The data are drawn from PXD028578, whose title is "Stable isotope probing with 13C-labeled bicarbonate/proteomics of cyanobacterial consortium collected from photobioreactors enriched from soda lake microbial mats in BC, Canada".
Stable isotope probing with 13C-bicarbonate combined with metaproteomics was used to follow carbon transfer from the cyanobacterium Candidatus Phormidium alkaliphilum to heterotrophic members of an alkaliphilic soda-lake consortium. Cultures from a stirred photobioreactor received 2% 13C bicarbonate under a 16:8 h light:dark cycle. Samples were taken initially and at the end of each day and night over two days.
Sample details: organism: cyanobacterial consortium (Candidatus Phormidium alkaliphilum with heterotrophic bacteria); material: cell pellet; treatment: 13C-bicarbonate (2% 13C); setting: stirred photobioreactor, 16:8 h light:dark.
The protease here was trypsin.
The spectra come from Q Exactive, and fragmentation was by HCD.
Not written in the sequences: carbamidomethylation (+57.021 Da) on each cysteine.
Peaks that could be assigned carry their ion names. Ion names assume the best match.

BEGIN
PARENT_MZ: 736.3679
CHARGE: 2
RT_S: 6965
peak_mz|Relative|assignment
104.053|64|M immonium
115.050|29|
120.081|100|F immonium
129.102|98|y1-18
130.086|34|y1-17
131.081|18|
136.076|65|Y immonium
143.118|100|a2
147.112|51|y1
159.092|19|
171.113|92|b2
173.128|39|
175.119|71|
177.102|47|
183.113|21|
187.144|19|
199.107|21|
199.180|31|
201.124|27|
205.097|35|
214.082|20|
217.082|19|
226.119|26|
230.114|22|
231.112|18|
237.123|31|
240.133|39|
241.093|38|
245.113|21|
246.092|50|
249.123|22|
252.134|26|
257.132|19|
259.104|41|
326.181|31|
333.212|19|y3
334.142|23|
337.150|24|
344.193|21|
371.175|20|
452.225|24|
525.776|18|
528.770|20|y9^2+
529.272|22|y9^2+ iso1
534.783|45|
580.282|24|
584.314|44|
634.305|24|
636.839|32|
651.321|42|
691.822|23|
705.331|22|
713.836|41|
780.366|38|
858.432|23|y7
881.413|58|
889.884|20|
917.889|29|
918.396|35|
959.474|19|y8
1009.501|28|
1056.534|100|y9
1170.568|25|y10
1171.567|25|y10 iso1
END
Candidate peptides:
* AVMNPTNTFYSVK | 99%
Mods: none
Chemical formula: C66H102N16O20S
Precursor error: +2.4 ppm
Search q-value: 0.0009
Precursor neutral mass: 1470.721 Da
Termini: one end was not made by the enzyme
Residues whose order the peaks leave open: A1-V2, N7-Y10, S11-V12